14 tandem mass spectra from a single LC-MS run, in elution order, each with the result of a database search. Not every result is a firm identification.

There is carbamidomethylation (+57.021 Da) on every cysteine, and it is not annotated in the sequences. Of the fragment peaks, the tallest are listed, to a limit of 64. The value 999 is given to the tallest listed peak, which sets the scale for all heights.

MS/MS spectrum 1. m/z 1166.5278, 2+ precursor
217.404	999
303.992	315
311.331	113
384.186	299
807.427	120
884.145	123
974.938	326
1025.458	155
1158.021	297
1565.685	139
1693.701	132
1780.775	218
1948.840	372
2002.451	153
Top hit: APNTPASGANGD[Dehydrated]GSMSQTQSGSTVK
Reliability: unlikely, 15%
Other possibilities: APNTPASGANGDGSMS[Dehydrated]QTQSGSTVK (unlikely, 5%); APNTPASGANGDGS[Dehydrated]MSQTQSGSTVK (unlikely, 5%)
The peaks do not settle the modification site.
Ions assigned, assuming the first:
| m/z | ion |
|---|---|
| 384.186 | b4 |
| 807.427 | y8 |
| 974.938 | y21++ |
| 1025.458 | y22++ |
| 1158.021 | p-NH3++ |
| 1565.685 | y16 |
| 1780.775 | y19 |
| 1948.840 | y21 |

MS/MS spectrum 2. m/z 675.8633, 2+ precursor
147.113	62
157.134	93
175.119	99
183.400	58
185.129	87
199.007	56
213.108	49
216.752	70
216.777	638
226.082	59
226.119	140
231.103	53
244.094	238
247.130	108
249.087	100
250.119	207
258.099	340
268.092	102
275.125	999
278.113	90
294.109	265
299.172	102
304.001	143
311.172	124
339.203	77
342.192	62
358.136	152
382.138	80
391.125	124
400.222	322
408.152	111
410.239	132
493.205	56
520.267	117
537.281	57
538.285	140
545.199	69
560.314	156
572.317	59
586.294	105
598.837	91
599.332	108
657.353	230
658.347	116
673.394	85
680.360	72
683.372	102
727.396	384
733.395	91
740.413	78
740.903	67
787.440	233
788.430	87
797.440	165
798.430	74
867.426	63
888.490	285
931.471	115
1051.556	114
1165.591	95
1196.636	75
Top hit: LANYTNLTQGVR selected as M+1
Reliability: confident, 99%
Formula: C58H96N18O19
Order not fixed by the main ion series: L1-A2, T8-V11
Ions assigned:
| m/z | ion |
|---|---|
| 157.134 | a2 |
| 175.119 | y1 |
| 185.129 | b2 |
| 299.172 | b3 |
| 560.314 | y5 |
| 673.394 | y6 |
| 787.440 | y7 |
| 888.490 | y8 |
| 1051.556 | y9 |
| 1165.591 | y10 |

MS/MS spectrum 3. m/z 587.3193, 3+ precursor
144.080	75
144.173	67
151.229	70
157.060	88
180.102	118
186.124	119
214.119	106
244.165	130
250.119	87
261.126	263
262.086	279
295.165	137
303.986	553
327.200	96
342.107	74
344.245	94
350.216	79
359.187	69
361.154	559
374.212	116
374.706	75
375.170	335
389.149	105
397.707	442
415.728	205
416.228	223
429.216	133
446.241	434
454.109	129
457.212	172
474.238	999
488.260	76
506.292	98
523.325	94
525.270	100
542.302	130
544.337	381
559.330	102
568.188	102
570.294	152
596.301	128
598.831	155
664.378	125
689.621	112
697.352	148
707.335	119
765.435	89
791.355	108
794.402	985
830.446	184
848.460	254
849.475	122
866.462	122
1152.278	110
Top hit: IVHSLNTTVPTASFSGK selected as M+1
Reliability: confident, 99%
Formula: C78H127N21O25
Order not fixed by the main ion series: I1-H3, S4-N6, S13-K17
Ions assigned:
| m/z | ion |
|---|---|
| 186.124 | y2-H2O |
| 350.216 | b3 |
| 374.212 | b7-H2O++ |
| 374.706 | b7-NH3++ |
| 397.707 | y8++ |
| 525.270 | y5 |
| 596.301 | y6 |
| 664.378 | b6 |
| 697.352 | y7 |
| 765.435 | b7 |
| 794.402 | y8 |
| 848.460 | b8-H2O |
| 866.462 | b8 |

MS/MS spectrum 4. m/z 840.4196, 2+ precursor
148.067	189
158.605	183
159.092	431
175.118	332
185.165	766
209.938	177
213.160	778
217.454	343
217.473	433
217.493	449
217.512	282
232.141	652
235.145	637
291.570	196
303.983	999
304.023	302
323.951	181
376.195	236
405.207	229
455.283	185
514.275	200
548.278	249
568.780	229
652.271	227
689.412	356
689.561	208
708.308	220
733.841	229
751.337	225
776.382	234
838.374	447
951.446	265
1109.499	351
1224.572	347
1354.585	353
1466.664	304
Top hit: IVLEDGTLSVM[Oxidation]EGSGR selected as M+1
Reliability: confident, 99%
Formula: C69H119N19O27S
Order not fixed by the main ion series: I1-V2, L3-E4, D5-T7, M11-E12, G13-S14
Ions assigned:
| m/z | ion |
|---|---|
| 175.118 | y1 |
| 185.165 | a2 |
| 213.160 | b2 |
| 232.141 | y2 |
| 376.195 | y4 |
| 455.283 | b4 |
| 652.271 | y6 |
| 733.841 | y14++ |
| 751.337 | y7 |
| 838.374 | y8 |
| 951.446 | y9 |
| 1224.572 | y12 |
| 1466.664 | y14 |

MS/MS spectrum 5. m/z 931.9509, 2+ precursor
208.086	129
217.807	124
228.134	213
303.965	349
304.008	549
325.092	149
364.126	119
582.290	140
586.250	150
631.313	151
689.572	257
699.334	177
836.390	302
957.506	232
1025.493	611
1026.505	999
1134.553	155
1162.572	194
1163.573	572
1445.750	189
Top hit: ANDVDAIHPGYGFLSER selected as M+2
Reliability: possible, 60%
Ions assigned:
| m/z | ion |
|---|---|
| 586.250 | b6 |
| 699.334 | b7 |
| 836.390 | b8 |
| 1025.493 | y9 |
| 1026.505 | y9 isotope |
| 1162.572 | y10 |
| 1163.573 | y10 isotope |

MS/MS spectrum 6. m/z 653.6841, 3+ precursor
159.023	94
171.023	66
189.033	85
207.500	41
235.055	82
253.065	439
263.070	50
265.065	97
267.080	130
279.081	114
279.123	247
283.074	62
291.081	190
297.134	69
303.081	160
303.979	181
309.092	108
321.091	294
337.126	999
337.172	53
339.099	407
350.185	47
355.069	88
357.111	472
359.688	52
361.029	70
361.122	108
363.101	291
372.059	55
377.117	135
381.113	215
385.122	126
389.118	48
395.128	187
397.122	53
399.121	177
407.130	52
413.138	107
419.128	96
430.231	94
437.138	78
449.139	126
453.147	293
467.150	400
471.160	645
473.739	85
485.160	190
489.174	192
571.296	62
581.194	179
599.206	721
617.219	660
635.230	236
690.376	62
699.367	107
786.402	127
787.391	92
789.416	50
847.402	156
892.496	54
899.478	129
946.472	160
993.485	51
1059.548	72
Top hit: RASGQAFEVILSPTAPDAK selected as M+1
Reliability: probable, 85%
Formula: C86H140N24O28
Order not fixed by the main ion series: R1-A6, P13-A15, P16-K19
Ions assigned:
| m/z | ion |
|---|---|
| 350.185 | y7++ |
| 359.688 | b7++ |
| 430.231 | y4 |
| 473.739 | b9++ |
| 571.296 | b6 |
| 699.367 | y7 |
| 786.402 | y8 |
| 847.402 | b8 |
| 899.478 | y9 |
| 946.472 | b9 |
| 1059.548 | b10 |

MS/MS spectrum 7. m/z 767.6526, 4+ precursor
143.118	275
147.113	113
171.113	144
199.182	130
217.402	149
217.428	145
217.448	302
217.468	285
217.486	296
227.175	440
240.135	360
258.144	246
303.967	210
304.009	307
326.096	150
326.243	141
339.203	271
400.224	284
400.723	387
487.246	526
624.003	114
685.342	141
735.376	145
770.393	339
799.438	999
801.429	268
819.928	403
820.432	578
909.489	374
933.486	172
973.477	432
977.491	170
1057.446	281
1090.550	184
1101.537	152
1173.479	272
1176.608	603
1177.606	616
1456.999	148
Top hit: KIDTELPHSSFNVAVLNVGAPAAGM[Oxidation]NAAVR selected as M+2
Reliability: possible, 60%
Ions assigned:
| m/z | ion |
|---|---|
| 240.135 | internal-APA |
| 339.203 | b3-H2O |
| 487.246 | y10++ |
| 685.342 | b12++ |
| 770.393 | b14++ |
| 799.438 | y17++ |
| 819.928 | b15++ |
| 820.432 | b15++ isotope |
| 909.489 | y10-CH4SO |
| 933.486 | b17++ |
| 973.477 | y10 |
| 1090.550 | b10-H2O |
| 1101.537 | y12 |

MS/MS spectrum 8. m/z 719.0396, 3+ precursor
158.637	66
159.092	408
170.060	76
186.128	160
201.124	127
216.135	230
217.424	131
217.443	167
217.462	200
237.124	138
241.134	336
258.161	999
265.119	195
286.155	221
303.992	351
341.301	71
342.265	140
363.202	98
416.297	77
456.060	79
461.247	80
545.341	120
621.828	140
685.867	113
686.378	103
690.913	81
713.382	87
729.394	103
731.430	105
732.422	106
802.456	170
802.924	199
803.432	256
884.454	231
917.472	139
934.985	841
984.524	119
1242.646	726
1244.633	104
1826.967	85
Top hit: WVTYFSKPDIDAWELRK selected as M+1
Reliability: likely, 70%
Other possibilities: WVTYFSKPDLDAWELRK selected as M+1 (unlikely, 30%)
Mass alone cannot separate the I and L versions.
Ions assigned, assuming the first:
| m/z | ion |
|---|---|
| 159.092 | immonium W |
| 201.124 | internal-VT |
| 216.135 | internal-SK |
| 237.124 | internal-TY-CO |
| 258.161 | a2 |
| 265.119 | internal-TY |
| 286.155 | b2 |
| 363.202 | internal-FSK |
| 416.297 | y3 |
| 545.341 | y4 |
| 621.828 | y10++ |
| 685.867 | y11++ |
| 729.394 | y12++ |
| 731.430 | y5 |
| 802.456 | y6 |
| 802.924 | y13++ |
| 803.432 | y13++ isotope |
| 884.454 | y14++ |
| 917.472 | y7 |
| 934.985 | y15++ |
| 984.524 | y16++ |
| 1242.646 | y10 |

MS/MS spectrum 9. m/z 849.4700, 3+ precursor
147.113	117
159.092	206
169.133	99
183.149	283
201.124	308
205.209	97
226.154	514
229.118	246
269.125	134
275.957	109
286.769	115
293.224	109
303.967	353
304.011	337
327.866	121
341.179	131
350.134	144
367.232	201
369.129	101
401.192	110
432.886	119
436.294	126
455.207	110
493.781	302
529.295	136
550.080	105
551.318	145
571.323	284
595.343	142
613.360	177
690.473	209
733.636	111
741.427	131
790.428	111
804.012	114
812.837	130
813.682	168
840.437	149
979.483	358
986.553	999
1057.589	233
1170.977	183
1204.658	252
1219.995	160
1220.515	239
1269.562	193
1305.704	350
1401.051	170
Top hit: VETGLLKPGM[Oxidation]VVTFAPVNVTTEVK selected as M+1
Reliability: probable, 90%
Formula: C115H193N27O35S
Order not fixed by the main ion series: V1-E2, T3-L6, K7-V11, P16-V17, N18-V23
Ions assigned:
| m/z | ion |
|---|---|
| 147.113 | y1 |
| 201.124 | a2 |
| 229.118 | b2 |
| 493.781 | y9++ |
| 529.295 | y10++ |
| 571.323 | b11++ |
| 595.343 | b6-H2O |
| 613.360 | b6 |
| 790.428 | y7 |
| 986.553 | y9 |
| 1057.589 | y10 |
| 1204.658 | y11 |
| 1305.704 | y12 |

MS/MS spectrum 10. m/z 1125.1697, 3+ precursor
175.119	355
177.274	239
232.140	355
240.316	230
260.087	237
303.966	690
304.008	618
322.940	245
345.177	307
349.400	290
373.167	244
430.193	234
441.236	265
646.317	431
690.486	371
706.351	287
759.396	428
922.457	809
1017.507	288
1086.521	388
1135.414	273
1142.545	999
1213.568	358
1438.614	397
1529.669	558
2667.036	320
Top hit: DSGIQACFDRASEYQLNDSAGYYLNDLER selected as M+3
Reliability: likely, 80%
Ions assigned:
| m/z | ion |
|---|---|
| 175.119 | y1 |
| 260.087 | b3 |
| 345.177 | a4 |
| 373.167 | b4 |
| 430.193 | internal-LNDS |
| 646.317 | y5 |
| 759.396 | y6 |
| 922.457 | y7 |
| 1142.545 | y9 |
| 1213.568 | y10 |
| 1529.669 | y13 |

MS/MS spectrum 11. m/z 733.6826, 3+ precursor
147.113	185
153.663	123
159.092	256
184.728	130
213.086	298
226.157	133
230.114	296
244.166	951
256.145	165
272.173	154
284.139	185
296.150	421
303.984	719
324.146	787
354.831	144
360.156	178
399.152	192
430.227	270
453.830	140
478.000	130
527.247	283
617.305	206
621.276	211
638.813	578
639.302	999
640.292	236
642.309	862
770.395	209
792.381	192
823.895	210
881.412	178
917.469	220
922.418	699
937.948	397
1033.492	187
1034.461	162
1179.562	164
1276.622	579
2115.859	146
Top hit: HWLDSPWPDFFKPDGEPK selected as M+1
Reliability: confident, 99%
Formula: C106H140N24O28
Order not fixed by the main ion series: H1-W2, S5-W7, D9-F10, P13-D14, G15-E16
Ions assigned:
| m/z | ion |
|---|---|
| 147.113 | y1 |
| 159.092 | immonium W |
| 213.086 | internal-PD |
| 226.157 | y2-H2O |
| 244.166 | y2 |
| 256.145 | internal-PW-CO |
| 284.139 | internal-PW |
| 296.150 | a2 |
| 324.146 | b2 |
| 360.156 | internal-PDF |
| 399.152 | internal-PDGE |
| 430.227 | y4 |
| 527.247 | y5-H2O |
| 621.276 | b5-H2O |
| 638.813 | y11++ |
| 642.309 | y6 |
| 770.395 | y7 |
| 823.895 | y14++ |
| 881.412 | y15++ |
| 917.469 | y8 |
| 922.418 | b7 |
| 937.948 | y16++ |
| 1179.562 | y10 |
| 1276.622 | y11 |

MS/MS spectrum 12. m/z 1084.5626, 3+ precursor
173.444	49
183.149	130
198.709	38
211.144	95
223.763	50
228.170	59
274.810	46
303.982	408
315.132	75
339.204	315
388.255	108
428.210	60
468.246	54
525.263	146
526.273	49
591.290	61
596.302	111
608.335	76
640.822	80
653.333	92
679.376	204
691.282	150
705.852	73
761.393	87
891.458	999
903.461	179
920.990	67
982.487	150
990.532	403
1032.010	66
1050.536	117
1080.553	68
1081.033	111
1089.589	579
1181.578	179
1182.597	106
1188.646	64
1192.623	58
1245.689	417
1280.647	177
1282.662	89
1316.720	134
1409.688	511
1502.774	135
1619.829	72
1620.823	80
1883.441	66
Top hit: ALQDPHVAAFMVEPIQGEAGVVVPDAGYLQK selected as M+2
Reliability: confident, 99%
Formula: C147H229N37O44S
Order not fixed by the main ion series: A1-D4, H6-V7, P14-I15, G17-E18, P24-D25, G27-Y28, L29-K31
Ions assigned:
| m/z | ion |
|---|---|
| 183.149 | internal-PI-CO |
| 211.144 | internal-PI |
| 315.132 | internal-QGE |
| 339.204 | internal-PIQ |
| 388.255 | y3 |
| 428.210 | b4 |
| 468.246 | internal-EPIQ |
| 525.263 | b5 |
| 591.290 | b11++ |
| 596.302 | internal-PIQGEA |
| 608.335 | y5 |
| 640.822 | b12++ |
| 679.376 | y6 |
| 761.393 | b7 |
| 891.458 | y8 |
| 903.461 | b9 |
| 920.990 | y18++ |
| 990.532 | y9 |
| 1050.536 | b10 |
| 1081.033 | b21++ |
| 1089.589 | y10 |
| 1181.578 | b11 |
| 1188.646 | y11 |
| 1245.689 | y12 |
| 1280.647 | b12 |
| 1316.720 | y13 |
| 1409.688 | b13 |
| 1502.774 | y15 |
| 1619.829 | b15 |
| 1620.823 | b15 isotope |

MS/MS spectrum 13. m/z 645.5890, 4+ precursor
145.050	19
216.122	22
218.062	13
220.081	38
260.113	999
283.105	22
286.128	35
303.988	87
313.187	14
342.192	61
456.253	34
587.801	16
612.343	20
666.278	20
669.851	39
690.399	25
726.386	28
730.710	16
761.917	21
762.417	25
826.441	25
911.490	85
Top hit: EGNAAGTTLLEALDAIQPPTRPTDK
Reliability: probable, 90%
Formula: C110H183N31O40
Error: +1.2 ppm
Order not fixed by the main ion series: E1-L10, A15-Q17, P18-K25
Ions assigned:
| m/z | ion |
|---|---|
| 283.105 | b3-H2O |
| 456.253 | y8++ |
| 612.343 | y11++ |
| 669.851 | y12++ |
| 726.386 | y13++ |
| 761.917 | y14++ |
| 762.417 | y14++ isotope |
| 826.441 | y15++ |
| 911.490 | y8 |

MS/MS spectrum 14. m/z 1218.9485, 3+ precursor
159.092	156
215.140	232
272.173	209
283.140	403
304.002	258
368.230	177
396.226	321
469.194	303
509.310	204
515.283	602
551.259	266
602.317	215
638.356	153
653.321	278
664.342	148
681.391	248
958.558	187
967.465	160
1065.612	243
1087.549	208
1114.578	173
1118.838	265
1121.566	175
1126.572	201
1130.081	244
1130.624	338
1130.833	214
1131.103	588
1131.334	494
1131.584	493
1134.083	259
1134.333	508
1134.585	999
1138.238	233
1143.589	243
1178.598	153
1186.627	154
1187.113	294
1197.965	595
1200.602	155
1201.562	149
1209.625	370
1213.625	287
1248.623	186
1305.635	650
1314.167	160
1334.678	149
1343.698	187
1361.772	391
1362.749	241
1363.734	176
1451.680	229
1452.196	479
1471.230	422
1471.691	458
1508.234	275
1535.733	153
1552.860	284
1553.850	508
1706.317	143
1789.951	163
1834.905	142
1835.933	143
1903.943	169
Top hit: EIPANIIYEDDQCIAFNDVAPQAPTHFLVVPR selected as M+2
Reliability: likely, 80%
Ions assigned:
| m/z | ion |
|---|---|
| 215.140 | a2 |
| 272.173 | y2 |
| 638.356 | b6 |
| 681.391 | y12++ |
| 1065.612 | y9 |
| 1126.572 | y20++ |
| 1305.635 | y23++ |
| 1361.772 | y12 |
| 1451.680 | y25++ |
| 1508.234 | y26++ |
| 1535.733 | b27++ |

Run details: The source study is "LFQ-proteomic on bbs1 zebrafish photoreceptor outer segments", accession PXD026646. Organism(s): Danio rerio. Outer segments isolated from dissected retinae, sucrose gradient enrichment, iST kit digestion (trypsin), iRT spike-in; nanoLC C18 (M-Class) on Q Exactive HF-X, DDA top20 HCD, label-free quantification. The peptides come from proteins digested with trypsin. How were the ions fragmented? By HCD.